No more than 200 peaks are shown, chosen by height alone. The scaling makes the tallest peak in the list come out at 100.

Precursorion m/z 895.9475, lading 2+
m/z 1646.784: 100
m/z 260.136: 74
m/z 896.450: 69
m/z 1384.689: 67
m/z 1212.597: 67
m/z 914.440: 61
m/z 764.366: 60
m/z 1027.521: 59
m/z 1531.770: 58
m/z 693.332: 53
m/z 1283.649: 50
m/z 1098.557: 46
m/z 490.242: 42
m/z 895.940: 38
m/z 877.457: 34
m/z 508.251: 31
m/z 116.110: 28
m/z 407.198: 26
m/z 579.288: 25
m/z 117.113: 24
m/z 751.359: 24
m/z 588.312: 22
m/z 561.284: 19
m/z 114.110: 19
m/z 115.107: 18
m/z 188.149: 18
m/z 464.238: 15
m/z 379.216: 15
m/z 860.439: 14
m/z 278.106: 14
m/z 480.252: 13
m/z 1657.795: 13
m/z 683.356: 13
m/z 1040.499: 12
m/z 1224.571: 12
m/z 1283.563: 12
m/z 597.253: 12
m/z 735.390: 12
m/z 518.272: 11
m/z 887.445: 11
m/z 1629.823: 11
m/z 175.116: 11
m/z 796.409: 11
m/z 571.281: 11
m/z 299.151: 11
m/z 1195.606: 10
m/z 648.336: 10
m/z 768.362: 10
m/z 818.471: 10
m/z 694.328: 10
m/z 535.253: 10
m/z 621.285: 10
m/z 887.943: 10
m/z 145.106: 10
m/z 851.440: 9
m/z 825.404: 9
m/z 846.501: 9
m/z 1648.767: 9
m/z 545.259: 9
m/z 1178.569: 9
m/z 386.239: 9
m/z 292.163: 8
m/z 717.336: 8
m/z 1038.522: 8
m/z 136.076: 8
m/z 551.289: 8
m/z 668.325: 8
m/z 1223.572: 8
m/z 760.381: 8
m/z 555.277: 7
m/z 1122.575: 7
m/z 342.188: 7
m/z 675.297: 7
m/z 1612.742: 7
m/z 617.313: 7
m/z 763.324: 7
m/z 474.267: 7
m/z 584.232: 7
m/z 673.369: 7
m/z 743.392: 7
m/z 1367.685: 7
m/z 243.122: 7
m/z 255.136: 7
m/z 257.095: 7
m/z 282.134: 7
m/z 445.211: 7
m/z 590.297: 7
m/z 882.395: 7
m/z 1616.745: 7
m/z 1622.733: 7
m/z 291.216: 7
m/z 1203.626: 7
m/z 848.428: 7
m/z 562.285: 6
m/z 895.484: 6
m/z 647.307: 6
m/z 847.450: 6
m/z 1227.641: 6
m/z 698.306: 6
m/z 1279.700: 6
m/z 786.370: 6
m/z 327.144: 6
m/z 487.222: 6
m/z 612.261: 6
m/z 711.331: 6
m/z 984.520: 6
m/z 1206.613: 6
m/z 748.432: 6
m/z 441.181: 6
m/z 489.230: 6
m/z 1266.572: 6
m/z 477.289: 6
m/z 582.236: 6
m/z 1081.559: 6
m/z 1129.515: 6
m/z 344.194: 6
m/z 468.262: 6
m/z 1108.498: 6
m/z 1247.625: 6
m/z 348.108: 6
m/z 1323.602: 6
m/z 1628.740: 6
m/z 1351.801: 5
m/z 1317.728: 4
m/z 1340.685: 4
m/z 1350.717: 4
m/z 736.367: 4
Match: [iTRAQ4plex]-DFTANALYYNIADR
Est. probability: 99%
Modified residues: an iTRAQ 4-plex tag on the N-terminus; Cleavages seen: 11 of 13; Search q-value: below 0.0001; Organism: Acidithiobacillus ferrooxidans; Precursor neutral mass: 1789.880 Da; Order not shown by the fragments: I11-D13
Fragment assignments:
ion	m/z
y1	175.12
y4	474.27
y5	588.31
y6	751.36
y7	914.44
y8	1027.52
y9	1098.56
y10	1212.60
y11	1283.65
y12	1384.69
y13	1531.77
b1	260.14
b2	407.20
b3	508.25
b4	579.29
b5	693.33
b6	764.37
b7	877.46
b8	1040.50
b13	1616.75
y5-NH3	571.28
y12-NH3	1367.69
b3-H2O	490.24
b4-H2O	561.28
b7-NH3	860.44
a2	379.22
a3	480.25
prec-NH3++	887.45
prec++	895.94
imm(Y)	136.08
reporter ion	114.11
reporter ion	115.11
reporter ion	116.11
reporter ion	117.11
b4-H2O isotope	562.29
prec-NH3++ isotope	887.94

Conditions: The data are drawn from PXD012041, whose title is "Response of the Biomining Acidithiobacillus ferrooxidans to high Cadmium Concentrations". The sample analysed here came from Acidithiobacillus ferrooxidans ATCC 53993. Recorded for this sample: strain: ATCC 53993; material: cells; itraq mix: control (114), adapted to 100 mM CdSO4 (115), 60 min shock in 75 mM CdSO4 (116). The sample was digested using trypsin. Instrument = TripleTOF 5600.